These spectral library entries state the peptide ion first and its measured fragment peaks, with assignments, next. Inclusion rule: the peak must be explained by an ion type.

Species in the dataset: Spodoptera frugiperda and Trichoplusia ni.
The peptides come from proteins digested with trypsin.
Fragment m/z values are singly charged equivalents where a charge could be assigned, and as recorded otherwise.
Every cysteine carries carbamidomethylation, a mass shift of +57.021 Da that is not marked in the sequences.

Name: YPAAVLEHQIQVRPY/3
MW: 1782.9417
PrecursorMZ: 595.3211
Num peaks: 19
110.07 52 imm(H)
136.08 100 imm(Y)
141.10 30 int PA-CO
169.10 29 int PA
233.13 18 a2+
240.13 26 int PAA
242.15 18 int QI
279.13 15 y2+
435.23 14 y3+
662.36 25 y5+
718.39 14 y12-NH3++
775.45 39 y6+
886.48 12 y7-NH3+
903.51 35 y7+
1040.56 54 y8+
1169.61 20 y9+
1282.69 20 y10+
1452.79 19 y12+
1523.83 23 y13+
Estimated probability: 0.99